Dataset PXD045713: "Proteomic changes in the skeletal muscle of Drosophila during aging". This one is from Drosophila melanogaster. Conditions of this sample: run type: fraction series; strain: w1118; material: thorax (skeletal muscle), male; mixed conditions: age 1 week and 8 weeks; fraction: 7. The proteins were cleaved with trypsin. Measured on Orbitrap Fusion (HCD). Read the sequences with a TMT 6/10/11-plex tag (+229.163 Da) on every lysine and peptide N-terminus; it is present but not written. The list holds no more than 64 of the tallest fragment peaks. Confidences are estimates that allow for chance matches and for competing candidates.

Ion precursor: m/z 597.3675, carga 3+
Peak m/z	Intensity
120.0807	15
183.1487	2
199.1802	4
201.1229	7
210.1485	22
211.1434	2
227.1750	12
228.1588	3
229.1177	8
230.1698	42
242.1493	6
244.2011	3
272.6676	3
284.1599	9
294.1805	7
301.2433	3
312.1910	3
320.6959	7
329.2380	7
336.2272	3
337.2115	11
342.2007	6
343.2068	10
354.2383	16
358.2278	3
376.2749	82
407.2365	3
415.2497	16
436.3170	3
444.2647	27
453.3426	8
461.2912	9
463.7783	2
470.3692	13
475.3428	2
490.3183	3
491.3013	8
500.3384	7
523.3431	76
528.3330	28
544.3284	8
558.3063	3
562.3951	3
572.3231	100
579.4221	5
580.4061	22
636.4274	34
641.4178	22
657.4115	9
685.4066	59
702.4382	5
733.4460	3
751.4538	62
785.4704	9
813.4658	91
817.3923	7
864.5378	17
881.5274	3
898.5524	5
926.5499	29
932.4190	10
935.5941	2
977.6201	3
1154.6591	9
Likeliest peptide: VDQLQLIDLFK
ID confidence: secure, 99%
Molecular formula: C78[13C]8H142N16[15N]2O22
Theoretical neutral mass: 1789.0755 Da
Precursor mass error: +2.9 ppm
Bonds covered: 10 of 10
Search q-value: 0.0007
Protein match: Vacuolar protein sorting-associated protein 53 homolog (Vps53, Q9VQY8)
Protein's organism: Drosophila melanogaster
Stretches of unproven order: none
Fragment annotation:
120.0807: imm F
199.1802: int. LI-CO
201.1229: int. ID-CO
227.1750: int. LI
229.1177: int. ID
230.1698: cleaved tag
242.1493: int. QL
301.2433: a1+
329.2380: b1+
342.2007: int. LID
376.2749: y1+
444.2647: b2+
523.3431: y2+
544.3284: a3+
572.3231: b3+
636.4274: y3+
657.4115: a4+
685.4066: b4+
733.4460: y4-H2O+
751.4538: y4+
785.4704: a5+
813.4658: b5+
864.5378: y5+
898.5524: a6+
926.5499: b6+
977.6201: y6+
1154.6591: b8+